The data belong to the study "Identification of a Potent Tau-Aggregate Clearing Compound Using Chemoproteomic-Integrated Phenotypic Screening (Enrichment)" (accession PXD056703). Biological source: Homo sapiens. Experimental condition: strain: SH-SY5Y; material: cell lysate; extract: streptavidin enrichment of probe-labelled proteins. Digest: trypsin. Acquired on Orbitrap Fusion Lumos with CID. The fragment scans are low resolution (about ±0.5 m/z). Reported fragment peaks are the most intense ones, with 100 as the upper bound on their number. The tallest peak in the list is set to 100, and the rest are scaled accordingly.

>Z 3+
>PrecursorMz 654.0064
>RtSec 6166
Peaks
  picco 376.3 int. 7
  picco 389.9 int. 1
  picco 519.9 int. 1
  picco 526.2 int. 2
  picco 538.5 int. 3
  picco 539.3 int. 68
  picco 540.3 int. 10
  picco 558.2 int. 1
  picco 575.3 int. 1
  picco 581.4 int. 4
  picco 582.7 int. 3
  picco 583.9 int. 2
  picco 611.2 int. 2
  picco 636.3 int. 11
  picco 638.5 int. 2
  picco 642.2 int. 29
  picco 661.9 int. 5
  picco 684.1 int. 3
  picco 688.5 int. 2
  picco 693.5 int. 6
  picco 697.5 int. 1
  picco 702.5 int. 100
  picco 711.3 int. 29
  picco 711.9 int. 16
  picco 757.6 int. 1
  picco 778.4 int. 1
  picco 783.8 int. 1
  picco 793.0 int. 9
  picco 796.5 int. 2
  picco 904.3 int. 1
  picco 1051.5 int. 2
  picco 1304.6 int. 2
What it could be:
#1 EAGGNM(ox)SIQFLGTVYK(tmt)	strong
Modifications: oxidation on M6 and a TMT 6/10/11-plex tag on K16
Calculated monoisotopic mass: 1958.9975 Da
Precursor error: -0.0 ppm
Intensity explained: 74%
Bond coverage: 5 of 15
From protein: Propionyl-CoA carboxylase alpha chain, mitochondrial (PCCA, P05165)
Protein positions: 620-635
Organism: Homo sapiens
Order taken from the database: E1-F10, G12-T13
What each peak is: 376.3 (y1+), 539.3 (y2+), 540.3 (y2+ isotope), 582.7 (b11++), 583.9 (y8-H2O++), 638.5 (y3+), 661.9 (b13++), 684.1 (y10-H2O++), 702.5 (b14-H2O++), 711.3 (b14++), 793.0 (b15++), 796.5 (y5+), 1051.5 (b10+)